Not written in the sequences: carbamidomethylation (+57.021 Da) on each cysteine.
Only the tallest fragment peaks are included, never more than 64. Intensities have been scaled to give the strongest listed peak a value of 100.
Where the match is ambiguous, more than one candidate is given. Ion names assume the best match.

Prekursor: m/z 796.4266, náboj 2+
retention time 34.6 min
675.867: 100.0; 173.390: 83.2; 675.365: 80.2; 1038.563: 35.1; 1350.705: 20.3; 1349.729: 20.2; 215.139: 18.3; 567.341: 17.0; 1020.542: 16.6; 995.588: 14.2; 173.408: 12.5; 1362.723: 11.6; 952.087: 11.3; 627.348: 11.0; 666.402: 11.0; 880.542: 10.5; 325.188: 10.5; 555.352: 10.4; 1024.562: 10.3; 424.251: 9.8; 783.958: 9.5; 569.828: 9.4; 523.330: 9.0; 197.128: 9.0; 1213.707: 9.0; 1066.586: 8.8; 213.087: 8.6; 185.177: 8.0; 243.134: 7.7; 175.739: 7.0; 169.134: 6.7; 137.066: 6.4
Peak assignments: [(567.341, "y5"), (666.402, "y6"), (880.542, "y8"), (1066.586, "y10"), (1349.729, "y13"), (675.365, "y13++"), (243.134, "b2"), (215.139, "a2"), (675.867, "y13++ iso1")]
Proposed sequence: EIPDAADTLVHLAAR (90%)
Chemical formula: C69H114N20O23
Monoisotopic mass: 1590.8366 Da
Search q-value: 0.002
Source protein: UDP-glucose 4-epimerase (galE, A0A0D8FXQ9)
Location: 75-89
Precursor neutral mass: 1590.839 Da
Order not shown by the fragments: E1-I2, P3-A5, A6-D7, T8-L9, H11-R15

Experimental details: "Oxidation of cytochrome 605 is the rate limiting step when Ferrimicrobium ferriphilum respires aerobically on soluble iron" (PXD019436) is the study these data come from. The sample was prepared from Ferrimicrobium acidiphilum DSM 19497. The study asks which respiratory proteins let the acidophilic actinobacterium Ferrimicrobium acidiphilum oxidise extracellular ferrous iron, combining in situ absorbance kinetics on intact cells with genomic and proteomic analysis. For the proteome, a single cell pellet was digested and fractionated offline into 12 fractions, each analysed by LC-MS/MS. Conditions of this sample: run type: fraction series; strain: DSM 19497; material: cells; fraction: basic reverse phase fraction 09. Proteins were subjected to digestion with trypsin. For these measurements the instrument was Orbitrap Fusion and fragmentation was done by HCD.